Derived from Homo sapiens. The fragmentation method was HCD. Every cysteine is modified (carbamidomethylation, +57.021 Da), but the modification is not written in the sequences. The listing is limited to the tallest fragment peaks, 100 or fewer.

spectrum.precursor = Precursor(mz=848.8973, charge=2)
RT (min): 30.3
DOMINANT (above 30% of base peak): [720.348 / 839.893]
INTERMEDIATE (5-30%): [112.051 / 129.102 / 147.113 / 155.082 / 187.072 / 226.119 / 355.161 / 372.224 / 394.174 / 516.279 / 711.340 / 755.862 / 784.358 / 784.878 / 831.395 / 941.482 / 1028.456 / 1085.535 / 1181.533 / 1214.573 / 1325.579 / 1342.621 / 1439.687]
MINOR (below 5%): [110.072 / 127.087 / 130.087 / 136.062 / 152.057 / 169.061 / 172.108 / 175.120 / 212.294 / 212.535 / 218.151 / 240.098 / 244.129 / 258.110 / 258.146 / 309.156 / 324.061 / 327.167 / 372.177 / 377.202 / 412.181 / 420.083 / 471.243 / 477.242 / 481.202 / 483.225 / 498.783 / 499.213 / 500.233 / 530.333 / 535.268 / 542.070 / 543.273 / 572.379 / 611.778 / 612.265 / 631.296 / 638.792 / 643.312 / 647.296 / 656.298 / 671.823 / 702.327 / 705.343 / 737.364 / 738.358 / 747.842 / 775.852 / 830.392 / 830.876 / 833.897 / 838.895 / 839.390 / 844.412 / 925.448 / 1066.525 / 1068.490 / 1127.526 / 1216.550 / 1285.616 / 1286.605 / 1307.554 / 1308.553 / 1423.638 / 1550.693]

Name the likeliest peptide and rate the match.
EGAPGAEGSPGRDGSPGAK
How sure: high
Runners-up: nothing close

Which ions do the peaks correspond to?
127.09: internal PG-CO, 129.10: y_1-H2O, 130.09: y_1-NH3, 147.11: y_1, 155.08: internal PG, 169.06: b_2-H2O, 187.07: b_2, 218.15: y_2, 226.12: internal GAP, 240.10: b_3-H2O, 258.11: b_3, 258.15: y_3-NH3, 327.17: a_4, 355.16: b_4, 372.22: y_4, 394.17: b_5-H2O, 412.18: b_5, 471.24: y_10^2+, 483.23: b_6, 499.21: internal PGAEGS, 516.28: y_6, 543.27: y_12^2+, 612.27: b_7, 631.30: y_7, 643.31: y_14^2+, 671.82: y_15^2+, 711.34: y_16-H2O^2+, 720.35: y_16^2+, 755.86: y_17^2+, 775.85: b_18^2+, 839.89: prec-H2O^2+, 941.48: y_10, 1068.49: y_12-NH3, 1085.54: y_12, 1181.53: b_13, 1214.57: y_13, 1285.62: y_14, 1307.55: b_15-H2O, 1308.55: b_15-NH3, 1325.58: b_15, 1342.62: y_15, 1439.69: y_16, 1550.69: b_18

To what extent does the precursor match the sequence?
The calculated value is m/z 848.8979, and the resulting error is -0.7 ppm.

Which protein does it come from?
Collagen alpha-1(I) chain (COL1A1, P02452), residues 1015 to 1033.

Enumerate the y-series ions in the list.
y1, y2, y4, y6, y7, y10, y12, y13, y14, y15, y16 and y17.